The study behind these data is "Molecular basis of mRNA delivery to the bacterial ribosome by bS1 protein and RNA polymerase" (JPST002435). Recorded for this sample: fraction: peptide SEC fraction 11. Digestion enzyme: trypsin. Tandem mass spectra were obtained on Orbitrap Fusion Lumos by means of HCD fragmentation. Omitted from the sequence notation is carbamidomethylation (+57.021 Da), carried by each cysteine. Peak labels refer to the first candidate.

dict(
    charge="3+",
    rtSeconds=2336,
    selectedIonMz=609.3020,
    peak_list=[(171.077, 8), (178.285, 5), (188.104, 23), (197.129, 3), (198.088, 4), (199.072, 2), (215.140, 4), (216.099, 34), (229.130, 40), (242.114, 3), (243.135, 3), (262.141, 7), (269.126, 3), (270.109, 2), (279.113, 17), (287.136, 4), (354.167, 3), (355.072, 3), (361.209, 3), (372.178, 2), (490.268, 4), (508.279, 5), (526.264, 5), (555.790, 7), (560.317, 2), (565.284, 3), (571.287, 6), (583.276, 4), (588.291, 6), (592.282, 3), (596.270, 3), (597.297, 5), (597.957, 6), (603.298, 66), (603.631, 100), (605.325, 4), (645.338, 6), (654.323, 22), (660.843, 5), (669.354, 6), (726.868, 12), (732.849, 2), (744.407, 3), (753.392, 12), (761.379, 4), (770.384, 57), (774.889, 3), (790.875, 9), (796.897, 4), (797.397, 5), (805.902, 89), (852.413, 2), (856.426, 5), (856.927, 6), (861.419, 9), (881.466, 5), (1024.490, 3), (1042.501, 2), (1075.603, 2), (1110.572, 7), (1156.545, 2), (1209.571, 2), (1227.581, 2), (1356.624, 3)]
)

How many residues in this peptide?
16 residues long.

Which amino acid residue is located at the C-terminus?
K (lysine).

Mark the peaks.
262.14,y2
361.21,y3
508.28,y4
645.34,y5
744.41,y6
881.47,y7
1110.57,y9
555.79,y9 2+
605.33,y10 2+
669.35,y11 2+
726.87,y12 2+
770.38,y13 2+
805.90,y14 2+
856.43,y15 2+
571.29,y15 3+
216.10,b2
287.14,b3
490.27,y4-H2O
660.84,y11-NH3 2+
761.38,y13-H2O 2+
796.90,y14-H2O 2+
797.40,y14-NH3 2+
198.09,b2-H2O
199.07,b2-NH3
269.13,b3-H2O
270.11,b3-NH3
188.10,a2
603.30,parent-H2O 3+
603.63,parent-NH3 3+
856.93,y15 2+ isotope

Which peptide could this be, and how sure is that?
- NTASDQVTQHVHFVDK	near certain